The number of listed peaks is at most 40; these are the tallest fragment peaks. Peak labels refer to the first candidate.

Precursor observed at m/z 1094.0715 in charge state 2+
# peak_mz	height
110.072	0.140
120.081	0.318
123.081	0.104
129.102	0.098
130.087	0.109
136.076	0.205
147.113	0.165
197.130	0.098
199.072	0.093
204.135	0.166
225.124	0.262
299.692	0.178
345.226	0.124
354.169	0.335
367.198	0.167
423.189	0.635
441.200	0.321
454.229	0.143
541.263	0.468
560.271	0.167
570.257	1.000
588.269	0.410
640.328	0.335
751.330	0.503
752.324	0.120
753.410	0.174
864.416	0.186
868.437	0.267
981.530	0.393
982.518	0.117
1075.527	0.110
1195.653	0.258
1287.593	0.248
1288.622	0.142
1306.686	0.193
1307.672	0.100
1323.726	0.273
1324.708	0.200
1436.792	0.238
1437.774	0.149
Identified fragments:
147.113 → y1 +K
204.135 → y2 +G
367.198 → y3 +Y
454.229 → y4 +S
541.263 → y5 +S
640.328 → y6 +V
753.410 → y7 +I
868.437 → y8 +D
981.530 → y9 +L
1195.653 → y11 +TL
1323.726 → y12 +Q
1436.792 → y13 +I
225.124 → b2 +[-17.0265]-QL
354.169 → b3 +E
441.200 → b4 +S
588.269 → b5 +F
751.330 → b6 +Y
864.416 → b7 +I
129.102 → y1-H2O
130.087 → y1-NH3
1306.686 → y12-NH3
423.189 → b4-H2O
570.257 → b5-H2O
1075.527 → b9-H2O
197.130 → a2
560.271 → a5
120.081 → F immonium
136.076 → Y immonium
Match: [-17.0265]-QLESFYIQTLLDIVSSYGK
Probability correct: 99%
Modifications: cyclisation to pyroglutamate on the N-terminus; Formula: C102H155N21O32; Calculated mass: 2186.1147 Da; Intensity explained: 82%; Organism: Homo sapiens; Residues the ladder does not order: Q1-L2, T9-L10

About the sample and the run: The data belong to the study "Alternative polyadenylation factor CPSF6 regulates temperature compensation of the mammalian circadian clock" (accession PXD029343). The sample is from Homo sapiens. Digestion enzyme: trypsin. The instrument was Q Exactive HF, and the fragmentation method was HCD.